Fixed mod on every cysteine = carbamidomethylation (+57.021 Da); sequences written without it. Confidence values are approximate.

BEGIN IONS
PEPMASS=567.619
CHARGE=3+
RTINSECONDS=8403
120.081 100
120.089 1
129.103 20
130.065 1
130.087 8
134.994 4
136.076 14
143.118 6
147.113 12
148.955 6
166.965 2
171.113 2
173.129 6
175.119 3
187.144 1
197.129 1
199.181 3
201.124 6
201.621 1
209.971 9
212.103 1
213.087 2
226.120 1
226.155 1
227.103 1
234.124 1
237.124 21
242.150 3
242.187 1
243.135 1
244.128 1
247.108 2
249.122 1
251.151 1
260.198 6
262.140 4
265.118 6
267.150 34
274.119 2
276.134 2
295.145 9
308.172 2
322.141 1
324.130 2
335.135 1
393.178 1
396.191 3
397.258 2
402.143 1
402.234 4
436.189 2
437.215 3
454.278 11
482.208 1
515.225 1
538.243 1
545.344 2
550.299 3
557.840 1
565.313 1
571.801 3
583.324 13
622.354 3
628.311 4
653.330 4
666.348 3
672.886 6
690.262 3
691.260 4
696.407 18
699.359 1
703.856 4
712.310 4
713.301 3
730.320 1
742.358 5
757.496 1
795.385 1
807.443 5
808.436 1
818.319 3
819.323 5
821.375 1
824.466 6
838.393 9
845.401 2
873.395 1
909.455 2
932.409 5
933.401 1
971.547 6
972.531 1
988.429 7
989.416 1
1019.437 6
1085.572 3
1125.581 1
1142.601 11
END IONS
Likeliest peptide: FFTYGNFQLEGHLK (99%)
Mods: none | Molecular formula: C82H113N19O21 | Calculated mass: 1699.8358 Da | Explained intensity: 70% | Bond coverage: 12 of 13 | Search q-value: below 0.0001 | Source protein: Presequence protease, mitochondrial (Pitrm1, Q8K411) | Location: 265-278
Peak identities: 120.08 is F immonium | 267.15 is a2 | 237.12 is int TY-CO | 129.10 is y1-H2O | 696.41 is y6 | 136.08 is Y immonium | 583.32 is y5 | 147.11 is y1 | 1142.60 is y10 | 454.28 is y4 | 295.15 is b2 | 130.09 is y1-NH3 | 988.43 is b8-NH3 | 824.47 is y7 | 260.20 is y2 | 971.55 is y8 | 265.12 is int TY | 807.44 is y7-NH3 | 703.86 is y12²⁺ | 712.31 is b6-H2O | 653.33 is y11²⁺ | 571.80 is y10²⁺ | 396.19 is b3 | 713.30 is b6-NH3 | 1085.57 is y9 | 437.22 is int LEGH | 242.15 is int QL | 308.17 is int GHL | 324.13 is int EGH | 276.13 is int FQ | 247.11 is int TY-H2O | 397.26 is y3 | 335.14 is int YGN | 1125.58 is y10-NH3 | 565.31 is y5-H2O | 251.15 is int HL | 730.32 is b6 | 249.12 is int FT | 322.14 is int TYG | 243.14 is int LE | 482.21 is int YGNF | 242.19 is y2-H2O

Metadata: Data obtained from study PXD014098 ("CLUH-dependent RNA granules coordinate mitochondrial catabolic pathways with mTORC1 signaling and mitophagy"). The sample is from Mus musculus. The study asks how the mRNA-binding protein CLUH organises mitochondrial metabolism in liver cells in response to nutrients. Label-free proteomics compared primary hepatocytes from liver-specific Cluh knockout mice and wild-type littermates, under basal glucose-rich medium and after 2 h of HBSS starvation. The sample: material: primary hepatocytes; genotype: liver-specific Cluh knockout. Digested with trypsin. Mass spectrometer: Q Exactive. Fragmentation method: HCD.